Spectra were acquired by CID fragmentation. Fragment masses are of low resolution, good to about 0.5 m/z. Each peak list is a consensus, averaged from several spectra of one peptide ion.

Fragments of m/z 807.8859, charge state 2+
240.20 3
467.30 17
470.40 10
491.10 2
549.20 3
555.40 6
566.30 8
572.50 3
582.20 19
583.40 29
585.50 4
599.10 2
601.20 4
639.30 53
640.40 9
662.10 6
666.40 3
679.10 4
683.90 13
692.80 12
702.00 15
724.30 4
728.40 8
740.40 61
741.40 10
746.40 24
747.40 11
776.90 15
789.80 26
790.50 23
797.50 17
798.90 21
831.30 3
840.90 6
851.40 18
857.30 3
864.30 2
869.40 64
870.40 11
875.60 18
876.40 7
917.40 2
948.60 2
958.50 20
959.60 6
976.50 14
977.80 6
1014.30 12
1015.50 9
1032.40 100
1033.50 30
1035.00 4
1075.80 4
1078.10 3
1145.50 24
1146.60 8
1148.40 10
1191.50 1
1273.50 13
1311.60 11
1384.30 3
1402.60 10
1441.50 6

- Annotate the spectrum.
  y3 467.30 | y4 582.20 | y5 639.30 | y6 740.40 | y7 869.40 | y8 1032.40 | y9 1145.50 | y10 1273.50 | y11 1402.60 | y11++ 702.00 | b4 470.40 | b5 583.40 | b6 746.40 | b7 875.60 | b8 976.50 | b10 1148.40 | b11 1311.60 | y7-H2O 851.40 | y11-H2O++ 692.80 | b5-NH3 566.30 | b6-H2O 728.40 | b7-H2O 857.30 | b8-H2O 958.50 | a5 555.40 | a8 948.60 | prec-H2O++ 798.90 | y5 13C 640.40 | y6 13C 741.40 | b6 13C 747.40 | y7 13C 870.40 | b7 13C 876.40 | y9 13C 1146.60

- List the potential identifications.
  1. IVEQLYETGDYER 99%

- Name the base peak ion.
  At m/z 1032.40: y8, corresponding to the last 8 residues (YETGDYER), charge 1+.

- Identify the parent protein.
  SAGA complex subunit Sus1 (sus1, Q7LL15), residues 15 to 27.

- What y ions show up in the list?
  y3, y4, y5, y6, y7, y8, y9, y10 and y11.